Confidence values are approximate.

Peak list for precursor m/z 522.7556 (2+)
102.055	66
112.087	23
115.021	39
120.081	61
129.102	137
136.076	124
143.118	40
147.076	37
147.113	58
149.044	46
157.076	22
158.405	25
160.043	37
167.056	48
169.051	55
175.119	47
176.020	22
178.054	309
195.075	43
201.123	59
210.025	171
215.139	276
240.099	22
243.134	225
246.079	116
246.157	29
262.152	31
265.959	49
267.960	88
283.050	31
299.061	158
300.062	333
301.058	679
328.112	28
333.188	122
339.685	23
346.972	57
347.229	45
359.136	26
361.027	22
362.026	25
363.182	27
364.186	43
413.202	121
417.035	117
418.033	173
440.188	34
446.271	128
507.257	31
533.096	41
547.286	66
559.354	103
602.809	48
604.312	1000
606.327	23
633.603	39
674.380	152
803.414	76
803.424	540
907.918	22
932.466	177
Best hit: [Gln->pyro-Glu]-QTDIPC[Carbamidomethyl]TVK
ID confidence: 0.98
Other candidates: none found
Mods: cyclisation to pyroglutamate on the N-terminus and carbamidomethylation on C6
Chemical formula: C44H73N11O16S
Monoisotopic mass: 1043.4957 Da
Precursor mass error: +0.9 ppm
Matched intensity: 20%
Bonds covered: 5 of 8
Protein: tRNA-specific 2-thiouridylase MnmA (mnmA, Q8X735)
Residues: 314-322
Protein's organism: Escherichia coli
Observed mass: 1043.497 Da
Order not fixed by the main ion series: Q1-D3, T7-V8
Assignments:
102.055	66 n/a
112.087	23 n/a
115.021	39 n/a
120.081	61 n/a
129.102	137 y1-H2O
136.076	124 n/a
143.118	40 n/a
147.076	37 n/a
147.113	58 y1
149.044	46 n/a
157.076	22 n/a
158.405	25 n/a
160.043	37 n/a
167.056	48 n/a
169.051	55 n/a
175.119	47 n/a
176.020	22 n/a
178.054	309 n/a
195.075	43 b2-H2O
201.123	59 n/a
210.025	171 n/a
215.139	276 n/a
240.099	22 n/a
243.134	225 n/a
246.079	116 n/a
246.157	29 n/a
262.152	31 n/a
265.959	49 n/a
267.960	88 n/a
283.050	31 n/a
299.061	158 n/a
300.062	333 n/a
301.058	679 n/a
328.112	28 b3
333.188	122 n/a
339.685	23 n/a
346.972	57 n/a
347.229	45 y3
359.136	26 n/a
361.027	22 n/a
362.026	25 n/a
363.182	27 n/a
364.186	43 n/a
413.202	121 n/a
417.035	117 n/a
418.033	173 n/a
440.188	34 n/a
446.271	128 n/a
507.257	31 y4
533.096	41 n/a
547.286	66 n/a
559.354	103 n/a
602.809	48 n/a
604.312	1000 y5
606.327	23 n/a
633.603	39 n/a
674.380	152 n/a
803.414	76 n/a
803.424	540 n/a
907.918	22 n/a
932.466	177 n/a

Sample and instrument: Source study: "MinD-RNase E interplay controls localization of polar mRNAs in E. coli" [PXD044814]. The sample material stems from Escherichia coli. Experimental condition: strain: chi1488 (minicell-producing); material: minicells (cell poles); extract: anti-GFP pull-down of MS2-GFP-bound RNA, on-bead tryptic digest. Proteolysis was carried out with trypsin. The measurements were made on Q Exactive Plus. The software merged each recognised isotope cluster into one peak at charge 1.